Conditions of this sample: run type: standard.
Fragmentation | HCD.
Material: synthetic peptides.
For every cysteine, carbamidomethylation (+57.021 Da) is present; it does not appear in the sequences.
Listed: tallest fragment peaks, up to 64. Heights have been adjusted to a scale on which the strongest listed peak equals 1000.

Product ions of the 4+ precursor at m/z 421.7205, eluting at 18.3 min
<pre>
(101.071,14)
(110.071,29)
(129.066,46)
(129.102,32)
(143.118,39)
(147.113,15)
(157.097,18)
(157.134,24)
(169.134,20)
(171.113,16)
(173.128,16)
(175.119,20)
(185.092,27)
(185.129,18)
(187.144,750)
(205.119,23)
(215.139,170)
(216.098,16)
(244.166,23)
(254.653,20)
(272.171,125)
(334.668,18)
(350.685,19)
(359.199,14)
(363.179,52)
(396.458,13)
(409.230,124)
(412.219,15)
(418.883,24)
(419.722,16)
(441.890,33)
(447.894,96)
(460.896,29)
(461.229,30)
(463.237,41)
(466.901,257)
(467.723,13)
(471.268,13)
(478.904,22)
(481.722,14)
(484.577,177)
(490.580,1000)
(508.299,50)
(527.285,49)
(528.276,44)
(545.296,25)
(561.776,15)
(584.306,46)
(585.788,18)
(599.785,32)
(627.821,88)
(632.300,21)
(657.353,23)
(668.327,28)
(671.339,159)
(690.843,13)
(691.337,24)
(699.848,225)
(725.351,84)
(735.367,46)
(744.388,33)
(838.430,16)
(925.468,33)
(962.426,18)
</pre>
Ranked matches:
- TLAGSSNKSLGCVHPR (almost certain, 99%)
Modifications: only the fixed ones | Precursor mass error: +0.4 ppm | Explained intensity: 85% | Precursor neutral mass: 1682.853 Da
Labelled peaks: y1 at 175.119; y2 at 272.171; y3 at 409.230; y3^2 at 205.119; y4 at 508.299; y4^2 at 254.653; y5 at 668.327; y5^2 at 334.668; y6 at 725.351; y6^2 at 363.179; y7 at 838.430; y7^2 at 419.722; y8 at 925.468; y8^2 at 463.237; y9^2 at 527.285; y10^2 at 584.306; y11^2 at 627.821; y11^3 at 418.883; y12^2 at 671.339; y12^3 at 447.894; y13^2 at 699.848; y13^3 at 466.901; y14^2 at 735.367; y14^3 at 490.580; y15^3 at 528.276; y15^4 at 396.458; b2 at 215.139; y13-18^2 at 690.843; y13-17^2 at 691.337; b5-18 at 412.219; a2 at 187.144; int(AG-28) at 101.071; int(AG) at 129.066; int(LG-28) at 143.118; int(LA-28) at 157.134; int(LG) at 171.113; int(LA) at 185.129; int(AGS) at 216.098; imm H at 110.071